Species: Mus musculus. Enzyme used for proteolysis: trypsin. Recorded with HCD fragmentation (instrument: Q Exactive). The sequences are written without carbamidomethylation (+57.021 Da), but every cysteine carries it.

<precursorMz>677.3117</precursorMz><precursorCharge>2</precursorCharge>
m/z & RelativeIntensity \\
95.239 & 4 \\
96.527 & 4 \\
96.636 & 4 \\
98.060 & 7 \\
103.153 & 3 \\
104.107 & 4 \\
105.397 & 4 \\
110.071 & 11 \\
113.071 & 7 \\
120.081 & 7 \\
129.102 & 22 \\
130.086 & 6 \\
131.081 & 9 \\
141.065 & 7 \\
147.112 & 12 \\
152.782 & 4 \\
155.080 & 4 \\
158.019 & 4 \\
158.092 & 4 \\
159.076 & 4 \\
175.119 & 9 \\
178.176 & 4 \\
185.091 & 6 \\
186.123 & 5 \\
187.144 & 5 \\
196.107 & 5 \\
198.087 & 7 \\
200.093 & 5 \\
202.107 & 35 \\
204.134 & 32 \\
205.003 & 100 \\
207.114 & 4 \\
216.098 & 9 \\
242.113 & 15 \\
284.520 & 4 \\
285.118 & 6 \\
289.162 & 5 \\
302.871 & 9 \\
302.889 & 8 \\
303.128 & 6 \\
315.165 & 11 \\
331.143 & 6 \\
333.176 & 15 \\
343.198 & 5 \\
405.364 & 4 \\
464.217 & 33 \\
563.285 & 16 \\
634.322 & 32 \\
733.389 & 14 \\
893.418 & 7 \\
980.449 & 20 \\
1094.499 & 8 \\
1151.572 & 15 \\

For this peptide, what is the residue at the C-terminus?
K = lysine.

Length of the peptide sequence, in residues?
A total of 13 residues.

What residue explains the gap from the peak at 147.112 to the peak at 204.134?
Gap: 57.022 | Match: glycine (G) | Residue mass: 57.021

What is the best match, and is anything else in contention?
#1 GTTNSCVAVMEGK, near certain, 99%

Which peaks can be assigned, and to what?
129.102: y1-H2O
130.086: y1-NH3
131.081: a2
141.065: b2-H2O
147.112: y1
159.076: b2
186.123: y2-H2O
198.087: int TN-H2O
204.134: y2
216.098: int TN
242.113: b3-H2O
285.118: int TNS-H2O
303.128: int TNS
315.165: y3-H2O
331.143: int CVA
333.176: y3
464.217: y4
563.285: y5
634.322: y6
733.389: y7
893.418: y8
980.449: y9
1094.499: y10

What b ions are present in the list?
b2.

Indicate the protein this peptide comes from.
Stress-70 protein, mitochondrial (Hspa9, P38647), residues 61 to 73.

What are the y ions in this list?
y1, y2, y3, y4, y5, y6, y7, y8, y9 and y10.

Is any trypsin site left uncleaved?
No missed sites.